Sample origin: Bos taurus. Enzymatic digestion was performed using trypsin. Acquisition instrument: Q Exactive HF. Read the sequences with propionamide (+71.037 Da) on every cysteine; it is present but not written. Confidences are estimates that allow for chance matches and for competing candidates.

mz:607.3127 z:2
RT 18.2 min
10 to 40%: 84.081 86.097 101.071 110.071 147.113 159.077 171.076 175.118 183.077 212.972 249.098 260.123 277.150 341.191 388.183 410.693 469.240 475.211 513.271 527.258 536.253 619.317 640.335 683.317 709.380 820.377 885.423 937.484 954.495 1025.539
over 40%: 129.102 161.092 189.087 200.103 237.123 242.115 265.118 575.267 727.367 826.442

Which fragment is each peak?
immonium K-NH3 = 84.081 | immonium L/I = 86.097 | immonium Q = 101.071 | immonium H = 110.071 | y1-H2O = 129.102 | y1 = 147.113 | int(SA) = 159.077 | a2 = 161.092 | b2-H2O = 171.076 | b2 = 189.087 | int(AQ) = 200.103 | b3-H2O = 242.115 | b3 = 260.123 | y3 = 341.191 | b4 = 388.183 | b5-H2O = 469.240 | y10^2 = 513.271 | y5 = 527.258 | y6 = 640.335 | y7 = 727.367 | y8 = 826.442 | y9-NH3 = 937.484 | y9 = 954.495 | y10 = 1025.539

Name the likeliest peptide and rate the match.
TSAQVSLADGHK [0.99]

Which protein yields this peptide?
von Willebrand factor A domain-containing protein 5A (VWA5A, F1N0E6), residues 212 to 223.

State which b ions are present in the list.
b2, b3 and b4.

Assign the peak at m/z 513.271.
The ion observed at m/z 513.271 is y10^2. It represents the last 10 residues (AQVSLADGHK), charge 2+.

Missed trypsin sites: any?
No.